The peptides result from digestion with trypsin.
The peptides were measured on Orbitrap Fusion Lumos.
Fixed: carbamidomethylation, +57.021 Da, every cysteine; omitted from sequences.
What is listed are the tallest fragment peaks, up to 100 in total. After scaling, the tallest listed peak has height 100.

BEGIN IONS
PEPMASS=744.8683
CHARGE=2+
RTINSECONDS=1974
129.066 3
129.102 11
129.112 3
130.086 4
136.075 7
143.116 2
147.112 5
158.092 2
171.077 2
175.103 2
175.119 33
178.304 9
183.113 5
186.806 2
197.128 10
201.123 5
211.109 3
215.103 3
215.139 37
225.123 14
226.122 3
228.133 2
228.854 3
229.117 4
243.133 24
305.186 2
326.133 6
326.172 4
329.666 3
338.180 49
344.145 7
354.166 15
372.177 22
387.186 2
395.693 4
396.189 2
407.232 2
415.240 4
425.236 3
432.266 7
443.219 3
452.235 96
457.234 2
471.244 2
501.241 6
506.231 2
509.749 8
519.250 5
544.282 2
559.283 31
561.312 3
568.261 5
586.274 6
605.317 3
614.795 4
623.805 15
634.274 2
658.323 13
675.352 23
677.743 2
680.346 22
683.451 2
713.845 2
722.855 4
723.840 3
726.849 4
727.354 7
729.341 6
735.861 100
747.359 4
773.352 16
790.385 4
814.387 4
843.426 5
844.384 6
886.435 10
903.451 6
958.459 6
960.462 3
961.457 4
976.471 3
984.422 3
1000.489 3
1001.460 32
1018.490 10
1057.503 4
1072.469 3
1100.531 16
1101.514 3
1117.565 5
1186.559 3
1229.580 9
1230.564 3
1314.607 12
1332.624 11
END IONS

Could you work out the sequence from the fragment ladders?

From precursor m/z 744.8683 and charge 2+, the neutral mass comes to 1487.722 Da.

y-ion ladder, read starting at the C-terminus, from H2O plus a proton (19.018):
y1 175.119: +156.101 = R
y3 432.266: +257.147 = a gap that fits E + K, or R + T (order open)
y4 561.312: +129.046 = E
y5 675.352: +114.040 = N
y6 790.385: +115.033 = D
y8 1018.490: +228.105 = a gap that fits D + L/I, or E + V, or M + P, or N + N (order open)
y9 1117.565: +99.075 = V
Final y -> MH+: 371.16 = a gap (residues unknown)

With a proton (1.007) as the starting point, the b ladder from the N-terminus reads:
b2 243.133: +242.126 = a gap that fits E + L/I, or K + N (order open)
b3 372.177: +129.044 = E
b4 471.244: +99.067 = V
b5 586.274: +115.030 = D
b7 814.387: +228.113 = a gap that fits D + L/I, or E + V, or M + P (order open)
b? 1314.607: +500.220 = a gap (residues unknown)
Mass difference, last b ion to MH+ minus H2O: 156.11 = R

b 586.274 plus y 790.385 differs from the neutral mass plus two protons by 113.08 = L/I

These singly charged ions give only part of the sequence: [242.126 Da]EVDLDNE[257.147 Da]R. Any L could be I.

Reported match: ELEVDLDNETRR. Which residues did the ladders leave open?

EL accounts for the 242.126 gap (calc. 242.127).
TR accounts for the 257.147 gap (calc. 257.149).
Total: 1487.722 Da calculated, 1487.722 Da from the precursor.

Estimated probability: 0.99
Annotation: 735.861 [precursor-H2O++]; 452.235 [y7++]; 215.139 [a2+]; 175.119 [y1+]; 1001.460 [y8-NH3+]; 559.283 [y9++]; 243.133 [b2+]; 675.352 [y5+]; 680.346 [y11++]; 372.177 [b3+]; 773.352 [y6-NH3+]; 1100.531 [y9-NH3+]; 354.166 [b3-H2O+]; 623.805 [y10++]; 225.123 [b2-H2O+]; 658.323 [y5-NH3+]; 1314.607 [b11+]; 886.435 [y7-NH3+]; 1018.490 [y8+]; 1229.580 [y10-NH3+]; 509.749 [y8++]; 432.266 [y3+]; 344.145 [EVD internal]; 326.133 [EVD-H2O internal]; 586.274 [b5+]; 501.241 [y8-NH3++]; 201.123 [EV-CO internal]; 568.261 [b5-H2O+]; 1117.565 [y9+]; 415.240 [y3-NH3+]; 790.385 [y6+]; 229.117 [EV internal]; 614.795 [y10-H2O++]; 395.693 [y6++]; 814.387 [b7+]; 129.112 [R immonium]; 561.312 [y4+]; 215.103 [VD internal]; 211.109 [EV-H2O internal]; 471.244 [b4+]; 544.282 [y4-NH3+]; 158.092 [y1-NH3+]